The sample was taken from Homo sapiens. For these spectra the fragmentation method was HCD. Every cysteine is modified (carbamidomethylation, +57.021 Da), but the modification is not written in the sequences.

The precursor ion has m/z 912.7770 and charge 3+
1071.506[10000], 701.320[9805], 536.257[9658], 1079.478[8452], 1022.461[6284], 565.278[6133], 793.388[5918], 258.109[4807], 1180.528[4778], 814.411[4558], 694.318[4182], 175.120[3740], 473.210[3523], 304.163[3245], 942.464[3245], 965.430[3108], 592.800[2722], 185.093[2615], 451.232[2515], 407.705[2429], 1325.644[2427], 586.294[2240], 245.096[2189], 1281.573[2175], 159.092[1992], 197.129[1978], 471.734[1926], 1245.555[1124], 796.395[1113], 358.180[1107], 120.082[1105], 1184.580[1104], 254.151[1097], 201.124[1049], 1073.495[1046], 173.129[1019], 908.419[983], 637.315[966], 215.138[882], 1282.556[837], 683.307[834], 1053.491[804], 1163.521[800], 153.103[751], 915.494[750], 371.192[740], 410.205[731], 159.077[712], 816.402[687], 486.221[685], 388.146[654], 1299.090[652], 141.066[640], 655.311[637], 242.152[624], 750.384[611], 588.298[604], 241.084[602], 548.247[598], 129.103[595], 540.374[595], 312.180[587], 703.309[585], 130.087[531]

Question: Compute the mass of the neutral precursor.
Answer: The expression (m/z − 1.00728) × 3 evaluates to 2735.309 Da.

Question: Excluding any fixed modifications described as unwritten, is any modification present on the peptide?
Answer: The answer is yes: oxidation on M2.

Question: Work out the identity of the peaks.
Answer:
175.120,y1
304.163,y2
451.232,y3
565.278,y4
694.318,y5
793.388,y6
908.419,y7
965.430,y8
1022.461,y9
1079.478,y10
1180.528,y11
1281.573,y12
245.096,b2
358.180,b3
473.210,b4
586.294,b5
701.320,b6
814.411,b7
942.464,b8
1071.506,b9
548.247,y4-NH3
683.307,b6-H2O
796.395,b7-H2O
1053.491,b9-H2O
1325.644,b12-NH3
141.066,int. AS-H2O
159.077,int. AS
173.129,int. SL-CO
197.129,int. LT-H2O
201.124,int. SL
215.138,int. LT
242.152,int. IQ
258.109,int. QE
371.192,int. IQE
486.221,int. DIQE
120.082,imm F

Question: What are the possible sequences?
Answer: PM[+15.9949]LDLDIQELASLTTGGGDVENFER
Certainty: 99%

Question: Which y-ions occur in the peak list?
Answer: y1, y2, y3, y4, y5, y6, y7, y8, y9, y10, y11 and y12.